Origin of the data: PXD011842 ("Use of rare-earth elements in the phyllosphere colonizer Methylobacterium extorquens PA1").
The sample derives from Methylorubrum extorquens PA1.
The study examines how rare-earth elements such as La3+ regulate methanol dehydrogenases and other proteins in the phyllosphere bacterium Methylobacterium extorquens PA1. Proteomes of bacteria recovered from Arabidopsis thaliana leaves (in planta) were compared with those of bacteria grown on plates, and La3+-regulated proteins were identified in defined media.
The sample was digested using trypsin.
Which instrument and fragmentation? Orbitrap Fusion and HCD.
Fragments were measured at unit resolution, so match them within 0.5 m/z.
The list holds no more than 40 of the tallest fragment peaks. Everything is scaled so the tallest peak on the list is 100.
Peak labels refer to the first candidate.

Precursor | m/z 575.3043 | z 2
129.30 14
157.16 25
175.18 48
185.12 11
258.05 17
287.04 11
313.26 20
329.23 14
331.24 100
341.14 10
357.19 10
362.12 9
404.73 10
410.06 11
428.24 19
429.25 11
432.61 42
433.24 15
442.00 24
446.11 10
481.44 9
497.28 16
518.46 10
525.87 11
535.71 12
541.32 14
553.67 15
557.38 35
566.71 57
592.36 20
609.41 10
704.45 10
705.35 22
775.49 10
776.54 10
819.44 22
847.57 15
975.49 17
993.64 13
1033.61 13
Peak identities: y2+ (331.24); precursor-H2O++ (566.71); y1+ (175.18); y7++ (432.61); b2+ (157.16); b8+ (819.44); y4-NH3+ (592.36); y2-H2O+ (313.26); b5+ (428.24); b9+ (975.49); y8++ (497.28); b6+ (541.32); a4+ (329.23); y8+ (993.64); y9++ (525.87); y6-H2O+ (775.49); b7+ or y5-H2O+ (704.45); y4+ (609.41); b4+ (357.19)
First choice: VGEAAIYDRR - 0.99
Modifications: none
Chemical formula: C49H80N16O16
Theoretical neutral mass: 1148.5938 Da
Backbone bonds with an ion: 8 of 9
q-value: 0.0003
Source protein: S9 family peptidase (BK022_18200, A0A1S1P2Z5)
Protein positions: 316-325
Taxon: Methylorubrum extorquens
Precursor neutral mass: 1148.594 Da
Stretches of unproven order: Y7-D8